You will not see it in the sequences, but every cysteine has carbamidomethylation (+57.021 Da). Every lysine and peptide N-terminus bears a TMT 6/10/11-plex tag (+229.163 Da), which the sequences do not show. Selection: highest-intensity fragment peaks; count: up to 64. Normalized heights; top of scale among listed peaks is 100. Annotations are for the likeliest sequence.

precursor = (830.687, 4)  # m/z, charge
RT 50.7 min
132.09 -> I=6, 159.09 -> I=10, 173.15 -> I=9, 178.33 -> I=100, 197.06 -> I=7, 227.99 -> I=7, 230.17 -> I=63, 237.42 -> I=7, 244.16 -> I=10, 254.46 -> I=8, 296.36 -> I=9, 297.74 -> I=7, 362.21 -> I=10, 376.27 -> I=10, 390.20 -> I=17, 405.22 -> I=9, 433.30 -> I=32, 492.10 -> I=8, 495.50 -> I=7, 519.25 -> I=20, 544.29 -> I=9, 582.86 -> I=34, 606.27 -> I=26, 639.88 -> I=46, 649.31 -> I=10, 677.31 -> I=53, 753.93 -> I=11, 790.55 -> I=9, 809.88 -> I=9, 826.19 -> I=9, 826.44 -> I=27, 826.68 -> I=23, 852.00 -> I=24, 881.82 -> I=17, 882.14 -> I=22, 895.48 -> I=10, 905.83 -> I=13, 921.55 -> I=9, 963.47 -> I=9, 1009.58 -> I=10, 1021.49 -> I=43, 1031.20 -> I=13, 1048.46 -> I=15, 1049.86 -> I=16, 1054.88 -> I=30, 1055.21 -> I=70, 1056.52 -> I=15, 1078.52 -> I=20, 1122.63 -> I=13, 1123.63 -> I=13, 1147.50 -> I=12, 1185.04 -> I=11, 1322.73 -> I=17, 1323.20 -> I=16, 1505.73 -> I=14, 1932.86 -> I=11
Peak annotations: imm(W) = 159.09; intact tag = 230.17; a1+ = 362.21; y1+ = 376.27; b1+ = 390.20; y2+ = 433.30; b2+ = 519.25; y6++ = 582.86; b3+ = 606.27; y7++ = 639.88; b4+ = 677.31; y9++ = 753.93; y3+ = 790.55; precursor-H2O++++ = 826.19; precursor-NH3++++ = 826.44; precursor-NH3++++ M+1 = 826.68; y11++ = 852.00; y19+++ = 881.82; y12-NH3++ = 921.55; b16++ = 1021.49; b8+ = 1048.46; b17++ = 1078.52; b9+ = 1147.50
Plausible peptides:
* CESAPGCGVWQRPVIDNPNYKGK [99%]
Calculated monoisotopic mass: 3318.7210 Da | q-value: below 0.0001 | Protein's organism: Homo sapiens | Neutral mass: 3318.719 Da

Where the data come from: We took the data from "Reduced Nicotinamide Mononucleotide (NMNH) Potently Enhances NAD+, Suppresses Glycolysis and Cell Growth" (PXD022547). Organism of origin: Homo sapiens. Experimental condition: material: cultured cells. Proteolysis: trypsin. These are HCD spectra acquired on Orbitrap Fusion Lumos.